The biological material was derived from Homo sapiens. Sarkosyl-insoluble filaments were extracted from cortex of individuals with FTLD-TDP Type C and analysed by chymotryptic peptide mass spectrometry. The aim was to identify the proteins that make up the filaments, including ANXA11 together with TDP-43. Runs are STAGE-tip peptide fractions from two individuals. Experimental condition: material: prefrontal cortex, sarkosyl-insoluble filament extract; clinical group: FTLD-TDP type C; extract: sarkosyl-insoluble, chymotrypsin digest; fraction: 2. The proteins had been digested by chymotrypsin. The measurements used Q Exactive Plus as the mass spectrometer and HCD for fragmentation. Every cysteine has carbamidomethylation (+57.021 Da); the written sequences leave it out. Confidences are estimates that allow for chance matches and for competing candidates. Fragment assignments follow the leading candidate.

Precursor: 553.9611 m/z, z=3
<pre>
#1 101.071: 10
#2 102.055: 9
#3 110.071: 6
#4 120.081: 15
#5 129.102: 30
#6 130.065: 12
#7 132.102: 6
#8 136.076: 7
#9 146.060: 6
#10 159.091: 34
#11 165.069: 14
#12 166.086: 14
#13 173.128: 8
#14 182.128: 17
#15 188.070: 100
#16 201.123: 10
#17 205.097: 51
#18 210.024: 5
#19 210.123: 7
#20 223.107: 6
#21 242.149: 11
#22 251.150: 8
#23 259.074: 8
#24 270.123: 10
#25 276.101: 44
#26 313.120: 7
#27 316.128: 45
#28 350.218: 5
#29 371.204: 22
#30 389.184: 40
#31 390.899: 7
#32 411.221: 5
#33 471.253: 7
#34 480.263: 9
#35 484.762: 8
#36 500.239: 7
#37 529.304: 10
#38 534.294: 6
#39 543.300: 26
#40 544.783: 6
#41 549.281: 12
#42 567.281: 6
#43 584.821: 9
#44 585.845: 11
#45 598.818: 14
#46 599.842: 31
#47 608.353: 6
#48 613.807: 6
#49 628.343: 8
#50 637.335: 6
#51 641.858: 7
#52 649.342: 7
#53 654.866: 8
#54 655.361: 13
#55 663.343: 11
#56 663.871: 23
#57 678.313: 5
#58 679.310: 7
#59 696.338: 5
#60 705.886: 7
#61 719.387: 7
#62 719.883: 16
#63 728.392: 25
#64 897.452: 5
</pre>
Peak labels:
- y1, 205.097
- y2-H2O, 316.128
- imm. W, 159.091
- b10++, 599.842
- b9++, 543.300
- b12++, 728.392
- b11++, 663.871
- b3, 371.204
- b12-NH3++, 719.883
- b2-NH3++, 120.081
- b11-NH3++, 655.361
- imm. Q, 101.071
- imm. E, 102.055
- b11-H2O++, 654.866
- b5, 628.343
- b8-H2O++, 484.762
- b12-H2O++, 719.387
- b9-H2O++, 534.294
Best hit: RVDEKTKEVIQEW
Est. probability: 75%
Close rivals: RVDEKTKEVLQEW, probability 20%
Mass alone cannot separate the I and L versions.
Observed mass: 1658.861 Da